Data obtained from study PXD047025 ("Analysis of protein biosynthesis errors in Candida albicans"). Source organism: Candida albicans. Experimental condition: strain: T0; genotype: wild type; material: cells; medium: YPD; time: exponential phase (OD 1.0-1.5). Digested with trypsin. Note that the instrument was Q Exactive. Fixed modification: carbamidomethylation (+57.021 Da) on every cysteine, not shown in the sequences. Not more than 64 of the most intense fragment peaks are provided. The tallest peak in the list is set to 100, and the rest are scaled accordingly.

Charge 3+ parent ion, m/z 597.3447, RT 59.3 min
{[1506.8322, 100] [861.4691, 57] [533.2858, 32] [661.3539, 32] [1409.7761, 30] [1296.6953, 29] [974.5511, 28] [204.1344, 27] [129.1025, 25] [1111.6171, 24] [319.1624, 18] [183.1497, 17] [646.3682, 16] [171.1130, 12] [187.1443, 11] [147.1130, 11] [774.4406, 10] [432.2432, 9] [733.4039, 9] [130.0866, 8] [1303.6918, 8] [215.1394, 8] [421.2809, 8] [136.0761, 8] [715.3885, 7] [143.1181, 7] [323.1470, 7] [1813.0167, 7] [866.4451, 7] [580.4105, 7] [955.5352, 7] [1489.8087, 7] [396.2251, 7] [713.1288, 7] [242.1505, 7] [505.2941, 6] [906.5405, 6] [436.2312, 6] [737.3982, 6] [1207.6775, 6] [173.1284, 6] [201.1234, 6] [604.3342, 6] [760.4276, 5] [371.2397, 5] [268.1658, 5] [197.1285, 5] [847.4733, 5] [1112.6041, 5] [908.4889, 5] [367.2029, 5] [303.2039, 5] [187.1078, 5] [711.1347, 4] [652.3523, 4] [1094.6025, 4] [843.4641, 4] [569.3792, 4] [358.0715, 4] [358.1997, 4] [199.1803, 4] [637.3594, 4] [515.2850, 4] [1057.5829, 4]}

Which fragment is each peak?
y1-H2O	129.1025
y1-NH3	130.0866
a2	143.1181
y1	147.1130
b2	171.1130
int. IS-CO	173.1284
y2-NH3	187.1078
int. TI-CO	187.1443
int. TI-H2O	197.1285
int. IS	201.1234
y2	204.1344
int. TI	215.1394
int. IGA	242.1505
int. GLP	268.1658
y3	319.1624
int. GQH	323.1470
int. PIGQ	396.2251
y4	432.2432
int. IGQH	436.2312
y5-H2O	515.2850
int. PIGQH	533.2858
y6	604.3342
int. PIGQHI	646.3682
y7	661.3539
y8	774.4406
y9-H2O	843.4641
y9	861.4691
y10	974.5511
y11	1111.6171
y13	1296.6953
y14	1409.7761
y15-NH3	1489.8087
y15	1506.8322

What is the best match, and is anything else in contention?
LGLPIGQHISIGATIDGK
How sure: 0.99

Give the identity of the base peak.
The peak at m/z 1506.8322 is y15: the last 15 residues (PIGQHISIGATIDGK), charge 1+.

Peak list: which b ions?
b2.

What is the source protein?
NADH-cytochrome b5 reductase 1 (CBR1, Q59P03), residues 82 to 99.